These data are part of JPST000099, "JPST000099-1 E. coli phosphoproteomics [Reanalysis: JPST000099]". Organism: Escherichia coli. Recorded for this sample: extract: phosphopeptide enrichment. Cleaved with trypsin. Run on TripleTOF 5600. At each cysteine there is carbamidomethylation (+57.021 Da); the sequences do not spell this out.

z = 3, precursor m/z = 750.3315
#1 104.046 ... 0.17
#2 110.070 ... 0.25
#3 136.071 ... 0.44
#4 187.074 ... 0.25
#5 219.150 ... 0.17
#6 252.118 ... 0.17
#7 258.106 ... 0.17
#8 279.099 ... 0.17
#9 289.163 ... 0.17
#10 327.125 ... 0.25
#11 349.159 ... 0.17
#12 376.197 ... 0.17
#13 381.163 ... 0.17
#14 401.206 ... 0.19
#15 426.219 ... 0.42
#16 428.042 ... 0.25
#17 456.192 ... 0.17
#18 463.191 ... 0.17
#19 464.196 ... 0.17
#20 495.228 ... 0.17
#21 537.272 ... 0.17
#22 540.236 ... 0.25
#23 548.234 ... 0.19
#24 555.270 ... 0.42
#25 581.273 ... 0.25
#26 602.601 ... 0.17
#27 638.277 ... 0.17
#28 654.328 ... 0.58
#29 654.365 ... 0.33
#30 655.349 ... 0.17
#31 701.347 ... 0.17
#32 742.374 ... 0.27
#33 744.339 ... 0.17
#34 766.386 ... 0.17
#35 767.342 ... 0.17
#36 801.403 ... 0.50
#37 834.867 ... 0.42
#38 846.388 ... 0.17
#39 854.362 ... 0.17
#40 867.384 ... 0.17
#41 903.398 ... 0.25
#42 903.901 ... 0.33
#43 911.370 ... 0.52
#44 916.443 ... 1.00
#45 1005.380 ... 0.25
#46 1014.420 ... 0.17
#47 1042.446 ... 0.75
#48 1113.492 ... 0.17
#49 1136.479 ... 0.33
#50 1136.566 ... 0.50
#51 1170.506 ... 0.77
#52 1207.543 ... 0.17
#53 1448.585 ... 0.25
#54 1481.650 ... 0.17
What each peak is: {"y2": 289.163, "y3": 426.219, "y4": 555.270, "y5": 654.328, "y6": 801.403, "y6^2+": 401.206, "y7": 916.443, "y10": 1207.543, "y15^2+": 834.867, "y16^2+": 903.398, "b2": 187.074, "b3": 258.106, "b6": 581.273, "b7": 638.277, "b8": 767.342, "b9": 854.362, "b10": 911.370, "b10^2+": 456.192, "b11": 1042.446, "b13": 1170.506, "b15": 1448.585, "b4-H2O": 327.125, "b12-H2O^2+": 548.234, "p-H2O^3+": 744.339, "int YD": 279.099, "imm H": 110.070, "y16^2+ M+1": 903.901}
Proposed peptide: DAASVHGESGMAGYDFVEHNR
Confidence: confident, 99%
Modified residues: none | Formula: C94H137N29O34S | Calculated monoisotopic mass: 2247.9603 Da | Intensity explained: 61% | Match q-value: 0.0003 | From protein: Non-specific ribonucleoside hydrolase RihC (rihC, Q8XA41) | Location: 76-96 | Species: Escherichia coli | Observed mass: 2247.973 Da | Residues the ladder does not order: D1-A2, S4-V5, A12-G13, N20-R21